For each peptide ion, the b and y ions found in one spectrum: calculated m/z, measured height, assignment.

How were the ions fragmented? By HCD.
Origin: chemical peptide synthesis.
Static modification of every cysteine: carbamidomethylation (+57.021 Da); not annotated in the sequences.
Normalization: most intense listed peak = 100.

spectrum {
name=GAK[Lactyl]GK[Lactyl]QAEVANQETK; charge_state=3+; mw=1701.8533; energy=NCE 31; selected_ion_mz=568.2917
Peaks
129.066  20 b2
147.113  17 y1
248.160  15 y2
293.663  31 b5^2
310.156  3 y5^2
329.182  60 b3
345.674  6 y6^2
357.693  29 b6^2
377.203  9 y3
386.203  20 b4
393.211  16 b7^2
395.209  7 y7^2
457.733  5 b8^2
459.730  3 y8^2
505.262  14 y4
559.278  12 y10^2
586.320  36 b5
599.807  1 b11^2
619.305  43 y5
687.847  1 y12^2
690.342  100 y6
714.378  27 b6
728.357  1 b13^2
785.415  13 b7
789.410  71 y7
914.458  20 b8
918.453  36 y8
989.490  21 y9
1013.526  5 b9
1084.563  1 b10
1117.548  4 y10
}

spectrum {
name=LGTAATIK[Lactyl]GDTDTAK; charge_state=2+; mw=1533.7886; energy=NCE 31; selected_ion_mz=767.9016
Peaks
147.113  82 y1
171.113  24 b2
218.150  23 y2
272.160  40 b3
319.198  27 y3
343.198  11 b4
414.235  25 b5
510.764  27 y9^2
515.282  2 b6
535.272  32 y5
551.293  4 b11^2
596.806  11 y11^2
650.299  49 y6
707.321  73 y7
907.437  100 y8
1020.521  50 y9
1121.568  49 y10
1192.606  45 y11
1317.653  2 b13
1388.690  7 b14
1421.712  5 y14
}

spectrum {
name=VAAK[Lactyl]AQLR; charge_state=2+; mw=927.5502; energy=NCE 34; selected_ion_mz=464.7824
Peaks
171.113  7 b2
175.119  49 y1
242.150  4 b3
244.153  1 y4^2
288.203  9 y2
344.211  8 y5^2
416.262  1 y3
442.266  1 b4
487.299  73 y4
687.415  100 y5
}

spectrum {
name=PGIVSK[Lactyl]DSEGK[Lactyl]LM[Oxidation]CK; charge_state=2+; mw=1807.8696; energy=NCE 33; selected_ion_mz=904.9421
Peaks
147.113  18 y1
155.081  77 b2
268.166  100 b3
367.234  21 b4
454.266  8 b5
769.409  8 b7
1242.621  8 b11
}

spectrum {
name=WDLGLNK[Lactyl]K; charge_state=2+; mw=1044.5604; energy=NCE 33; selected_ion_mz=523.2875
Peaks
147.113  20 y1
302.114  57 b2
347.229  45 y2
372.734  2 y6^2
415.198  4 b3
461.272  43 y3
472.219  1 b4
574.356  22 y4
631.377  100 y5
699.346  3 b6
744.461  84 y6
859.488  82 y7
}

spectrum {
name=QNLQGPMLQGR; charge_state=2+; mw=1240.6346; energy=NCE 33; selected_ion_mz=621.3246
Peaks
175.119  21 y1
232.140  11 y2
243.109  36 b2
356.193  14 b3
360.199  14 y3
473.283  11 y4
604.324  5 y5
701.376  36 y6
758.398  100 y7
886.456  45 y8
999.540  32 y9
1113.583  5 y10
}

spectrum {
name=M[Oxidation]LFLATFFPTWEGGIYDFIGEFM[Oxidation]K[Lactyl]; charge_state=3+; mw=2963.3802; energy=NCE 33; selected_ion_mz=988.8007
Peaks
110.071  25 y1^2
261.127  10 b2
350.155  2 y5^2
693.364  1 b6
704.329  3 y11^2
732.839  11 y12^2
812.386  4 y6
959.454  4 y7
989.451  5 y16^2
1136.519  3 y18^2
1352.638  4 y22^2
1407.650  75 y11
1464.672  100 y12
1500.723  7 b12
1557.745  34 b13
}

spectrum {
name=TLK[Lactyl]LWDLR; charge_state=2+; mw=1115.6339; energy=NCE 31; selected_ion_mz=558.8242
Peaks
175.119  29 y1
215.139  14 b2
288.203  100 y2
403.230  20 y3
415.255  37 b3
451.758  24 y6^2
508.300  4 y7^2
528.339  6 b4
589.309  66 y4
702.393  85 y5
714.419  2 b5
829.445  3 b6
902.509  85 y6
}

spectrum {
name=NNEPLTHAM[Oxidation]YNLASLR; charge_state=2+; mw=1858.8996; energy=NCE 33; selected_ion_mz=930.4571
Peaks
175.119  34 y1
229.093  100 b2
288.203  7 y2
358.136  64 b3
375.235  17 y3
446.272  15 y4
455.188  6 b4
559.356  11 y5
568.273  7 b5
596.301  22 y10^2
646.824  21 y11^2
669.320  5 b6
673.399  17 y6
751.893  72 y13^2
806.379  14 b7
816.414  7 y14^2
836.462  30 y7
873.436  5 y15^2
877.416  13 b8
983.498  19 y8
1054.535  41 y9
1191.594  34 y10
1292.642  19 y11
1405.726  5 y12
1502.778  28 y13
}

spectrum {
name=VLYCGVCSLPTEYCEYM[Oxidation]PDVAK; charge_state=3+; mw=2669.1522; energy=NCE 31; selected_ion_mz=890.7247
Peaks
147.113  42 y1
159.113  18 y3^2
213.160  35 b2
218.150  63 y2
317.218  21 y3
432.245  28 y4
529.298  100 y5
536.254  2 b4
593.275  10 b5
676.333  32 y6
692.344  2 b6
710.792  1 y11^2
761.315  2 y12^2
839.397  39 y7
968.439  12 y8
1149.543  16 b10
1250.591  2 b11
1420.576  3 y11
}

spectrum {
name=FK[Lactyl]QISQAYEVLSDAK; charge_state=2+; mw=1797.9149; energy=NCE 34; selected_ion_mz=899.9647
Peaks
147.113  13 y1
218.150  22 y2
333.177  6 y3
348.192  100 b2
420.209  30 y4
476.250  55 b3
533.293  31 y5
589.334  6 b4
632.361  19 y6
761.404  16 y7
791.393  6 b13^2
924.467  29 y8
995.504  26 y9
1123.563  11 y10
1210.595  68 y11
1323.679  32 y12
1451.738  22 y13
}